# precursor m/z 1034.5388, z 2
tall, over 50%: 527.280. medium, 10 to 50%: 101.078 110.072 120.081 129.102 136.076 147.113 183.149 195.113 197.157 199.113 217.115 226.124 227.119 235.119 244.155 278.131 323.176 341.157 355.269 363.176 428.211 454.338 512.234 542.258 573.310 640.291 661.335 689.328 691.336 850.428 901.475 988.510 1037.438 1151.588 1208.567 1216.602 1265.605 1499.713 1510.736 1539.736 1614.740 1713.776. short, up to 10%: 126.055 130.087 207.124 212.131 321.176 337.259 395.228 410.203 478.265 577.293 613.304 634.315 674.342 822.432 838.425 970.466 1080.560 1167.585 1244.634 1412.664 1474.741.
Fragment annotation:
120.08	Imm-F
129.10	y1-H2O
130.09	y1-NH3
136.08	Imm-Y
147.11	y1
217.12	y2-NH3
321.18	y3
337.26	b3-H2O
355.27	b3
454.34	b4
577.29	y6
634.32	y7
691.34	y8
901.48	y10
988.51	y11
1080.56	b10
1151.59	y12
1167.59	b11
1208.57	y13
1265.61	y14
1412.66	y15
1474.74	b15-NH3
1499.71	y16
1614.74	y17
1713.78	y18
Suggested sequence: KLIVDSFGGYSPIGGGAQSSK - 99%
Precursor error: -0.3 ppm | Intensity explained: 36% | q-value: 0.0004 | Residues whose order the peaks leave open: K1-I3, P12-I13, G16-Q18

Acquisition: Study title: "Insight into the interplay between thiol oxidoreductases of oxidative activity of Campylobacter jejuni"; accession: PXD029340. The sample originates from Campylobacter jejuni subsp. jejuni 81116. Recorded for this sample: strain: 81116; genome: CP000814; material: cells; extract: periplasmic proteins (osmotic shock, TCA precipitation); medium: BHI with 5% fetal bovine serum; time: 16-18 h; setting: microaerobic, 37 °C. The protein sample was treated with trypsin for digestion. The instrument in this experiment was Q Exactive.